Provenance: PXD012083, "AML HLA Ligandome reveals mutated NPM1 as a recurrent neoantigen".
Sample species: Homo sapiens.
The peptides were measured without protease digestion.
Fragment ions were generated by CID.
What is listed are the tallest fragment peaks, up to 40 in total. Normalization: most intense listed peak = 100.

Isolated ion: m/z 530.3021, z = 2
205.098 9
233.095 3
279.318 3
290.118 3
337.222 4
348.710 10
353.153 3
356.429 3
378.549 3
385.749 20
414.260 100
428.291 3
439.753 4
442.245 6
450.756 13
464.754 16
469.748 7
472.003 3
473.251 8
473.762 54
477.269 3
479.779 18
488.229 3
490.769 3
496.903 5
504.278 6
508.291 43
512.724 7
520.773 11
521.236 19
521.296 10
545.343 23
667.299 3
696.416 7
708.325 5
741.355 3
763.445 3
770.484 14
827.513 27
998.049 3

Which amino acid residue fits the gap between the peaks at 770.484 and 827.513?
The two peaks differ by 57.029; this matches glycine (G), residue mass 57.021.

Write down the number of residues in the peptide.
Length: 10 residues.

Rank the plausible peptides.
TMGPKGRTVI 99%

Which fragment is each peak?
y8++ (414.260); y8+ (827.513); y5+ (545.343); y7++ (385.749); y9++ (479.779); b9++ (464.754); y7+ (770.484); prec-H2O++ (521.296); a2+ (205.098); y6++ (337.222); b2+ (233.095); b3+ (290.118)